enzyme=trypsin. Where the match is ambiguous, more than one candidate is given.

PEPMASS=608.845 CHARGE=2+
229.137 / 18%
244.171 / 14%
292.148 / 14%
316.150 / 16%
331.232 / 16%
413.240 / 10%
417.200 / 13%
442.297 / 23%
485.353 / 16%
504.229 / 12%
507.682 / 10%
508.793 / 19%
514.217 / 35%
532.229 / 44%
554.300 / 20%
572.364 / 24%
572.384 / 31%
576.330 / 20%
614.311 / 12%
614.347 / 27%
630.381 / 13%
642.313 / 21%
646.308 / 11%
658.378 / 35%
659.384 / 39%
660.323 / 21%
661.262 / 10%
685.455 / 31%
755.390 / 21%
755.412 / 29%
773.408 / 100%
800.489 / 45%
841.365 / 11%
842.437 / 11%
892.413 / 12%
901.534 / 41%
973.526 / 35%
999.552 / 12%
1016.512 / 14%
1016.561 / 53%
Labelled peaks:
y4+ 485.353
y5+ 572.384
y6+ 685.455
y7+ 800.489
y8+ 901.534
y9+ 1016.561
y9++ 508.793
b3+ 316.150
b4+ 417.200
b5+ 532.229
b9+ 973.526
y9-NH3+ 999.552
b5-H2O+ 514.217
b8-H2O+ 842.437
a5+ 504.229
ID: SIDTDISKIPK
Confidence: confident
PTMs: none
Formula: C53H93N13O19
Explained intensity: 43%
Backbone bonds with an ion: 7 of 10
Protein match: Elongation factor 1-beta, putative (PBK173_000157100, A0A0Y9W1T1)
Position in protein: 147-157
Precursor neutral mass: 1215.675 Da